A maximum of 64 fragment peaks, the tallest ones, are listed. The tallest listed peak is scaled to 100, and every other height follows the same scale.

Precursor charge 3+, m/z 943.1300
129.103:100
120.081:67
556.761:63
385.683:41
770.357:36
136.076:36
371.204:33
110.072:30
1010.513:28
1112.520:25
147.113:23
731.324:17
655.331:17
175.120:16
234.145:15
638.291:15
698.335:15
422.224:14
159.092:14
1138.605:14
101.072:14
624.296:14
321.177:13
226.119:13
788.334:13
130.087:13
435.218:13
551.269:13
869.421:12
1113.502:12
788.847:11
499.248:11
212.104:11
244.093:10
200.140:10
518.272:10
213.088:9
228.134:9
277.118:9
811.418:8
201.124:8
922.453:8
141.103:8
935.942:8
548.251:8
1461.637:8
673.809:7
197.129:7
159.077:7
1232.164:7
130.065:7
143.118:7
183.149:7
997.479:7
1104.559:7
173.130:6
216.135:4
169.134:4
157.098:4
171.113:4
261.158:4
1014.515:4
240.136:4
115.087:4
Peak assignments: 147.113 [y1 +K], 234.145 [y2 +S], 321.177 [y3 +S], 422.224 [y4 +T], 551.269 [y5 +E], 698.335 [y6 +F], 811.418 [y7 +L], 1010.513 [y9 +AQ], 1138.605 [y10 +K], 371.204 [b3 +RVD], 518.272 [b4 +F], 655.331 [b5 +H], 770.357 [b6 +D], 385.683 [b6^2], 869.421 [b7 +V], 435.218 [b7^2], 997.479 [b8 +Q], 499.248 [b8^2], 1112.520 [b9 +D], 556.761 [b9^2], 638.291 [b10^2 +Y], 673.809 [b11^2 +A], 1461.637 [b12 +D], 731.324 [b12^2], 129.103 [y1-H2O], 130.087 [y1-NH3], 216.135 [y2-H2O], 922.453 [y8-NH3], 548.251 [b9-NH3^2], 935.942 [b16-NH3^2], 200.140 [int. KA], 228.134 [int. VQ], 244.093 [int. QD], 261.158 [int. LF], 277.118 [int. FE], 101.072 [imm. Q], 110.072 [imm. H], 120.081 [imm. F], 136.076 [imm. Y]
Possible identities: {"RVDFHDVQDYADNIKAQLFETSSK via the M+1 peak": "90%"}
Modified residues: none
Share of listed intensity explained: 79%
Bonds covered: 19 of 23
Organism: Homo sapiens

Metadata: Source organism: Homo sapiens. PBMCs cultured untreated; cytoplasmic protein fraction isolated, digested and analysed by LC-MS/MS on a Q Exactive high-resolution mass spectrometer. The sample: material: peripheral blood mononuclear cells; treatment: untreated control; extract: cytoplasmic proteins; method: LC-MS/MS, Q Exactive. Protein cleavage by trypsin. Method used for fragmentation: HCD.